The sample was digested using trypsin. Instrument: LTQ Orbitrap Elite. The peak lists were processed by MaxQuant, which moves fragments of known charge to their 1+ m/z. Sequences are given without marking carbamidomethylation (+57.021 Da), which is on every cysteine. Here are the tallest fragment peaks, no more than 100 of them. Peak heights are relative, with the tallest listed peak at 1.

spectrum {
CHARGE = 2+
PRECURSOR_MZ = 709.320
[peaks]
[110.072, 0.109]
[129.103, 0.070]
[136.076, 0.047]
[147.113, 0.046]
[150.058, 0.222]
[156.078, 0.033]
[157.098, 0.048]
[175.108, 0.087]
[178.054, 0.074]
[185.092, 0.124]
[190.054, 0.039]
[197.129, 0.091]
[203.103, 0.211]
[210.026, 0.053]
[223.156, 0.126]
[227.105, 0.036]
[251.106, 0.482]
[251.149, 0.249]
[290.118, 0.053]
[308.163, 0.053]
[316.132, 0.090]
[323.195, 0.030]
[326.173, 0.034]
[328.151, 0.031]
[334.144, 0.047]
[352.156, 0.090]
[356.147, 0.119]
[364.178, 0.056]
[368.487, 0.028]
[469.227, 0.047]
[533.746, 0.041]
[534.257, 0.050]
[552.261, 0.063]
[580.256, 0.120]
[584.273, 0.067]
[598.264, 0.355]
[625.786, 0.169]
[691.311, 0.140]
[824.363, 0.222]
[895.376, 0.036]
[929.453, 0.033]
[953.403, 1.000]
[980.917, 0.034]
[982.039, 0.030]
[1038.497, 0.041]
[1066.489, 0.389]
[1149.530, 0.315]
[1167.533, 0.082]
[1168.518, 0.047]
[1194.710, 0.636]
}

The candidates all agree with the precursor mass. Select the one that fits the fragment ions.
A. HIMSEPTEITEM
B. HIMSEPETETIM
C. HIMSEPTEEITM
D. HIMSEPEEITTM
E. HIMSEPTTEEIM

HIMSEPEEITTM, listed as D.

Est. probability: 0.99
Assignments:
Imm-H 110.07
y1 150.06
internal-TT-CO 175.11
internal-TT-H2O 185.09
internal-TT 203.10
a2 223.16
y2 251.11
b2 251.15
y3-H2O 334.14
y3 352.16
internal-EPE 356.15
b3-H2O 364.18
b4 469.23
b9(2+) 533.75
b5-H2O 580.26
b10(2+) 584.27
b5 598.26
b11-H2O(2+) 625.79
b7 824.36
b8 953.40
a9 1038.50
b9 1066.49
b10-H2O 1149.53
b10 1167.53